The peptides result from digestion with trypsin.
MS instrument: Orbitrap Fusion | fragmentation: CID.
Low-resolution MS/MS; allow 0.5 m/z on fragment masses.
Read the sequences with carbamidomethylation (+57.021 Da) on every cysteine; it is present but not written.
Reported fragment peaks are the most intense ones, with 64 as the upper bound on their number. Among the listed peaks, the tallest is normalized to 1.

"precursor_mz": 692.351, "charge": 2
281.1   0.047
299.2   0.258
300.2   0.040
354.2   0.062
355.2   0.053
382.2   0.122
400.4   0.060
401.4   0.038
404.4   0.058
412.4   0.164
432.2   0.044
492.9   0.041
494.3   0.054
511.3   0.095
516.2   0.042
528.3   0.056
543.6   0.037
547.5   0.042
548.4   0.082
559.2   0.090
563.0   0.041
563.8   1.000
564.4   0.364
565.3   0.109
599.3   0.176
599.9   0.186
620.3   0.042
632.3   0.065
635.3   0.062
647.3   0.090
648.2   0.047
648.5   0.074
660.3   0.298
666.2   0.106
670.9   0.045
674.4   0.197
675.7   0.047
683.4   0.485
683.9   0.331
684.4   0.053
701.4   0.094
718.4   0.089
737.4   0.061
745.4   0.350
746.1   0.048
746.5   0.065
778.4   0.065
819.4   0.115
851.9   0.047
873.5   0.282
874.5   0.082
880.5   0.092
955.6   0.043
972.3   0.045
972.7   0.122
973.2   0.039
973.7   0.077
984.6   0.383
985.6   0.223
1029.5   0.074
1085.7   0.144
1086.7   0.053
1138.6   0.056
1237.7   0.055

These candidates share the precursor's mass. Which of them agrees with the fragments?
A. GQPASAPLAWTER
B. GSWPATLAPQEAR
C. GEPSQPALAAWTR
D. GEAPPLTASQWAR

Final answer: D, GEAPPLTASQWAR.

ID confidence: firm, 99%
Labelled peaks: 432.2 (y3), 647.3 (y5), 718.4 (y6), 819.4 (y7), 1029.5 (y9), 563.8 (y10^2), 599.3 (y11^2), 666.2 (b7), 737.4 (b8), 1138.6 (b11), 701.4 (y6-NH3), 683.4 (p-H2O^2)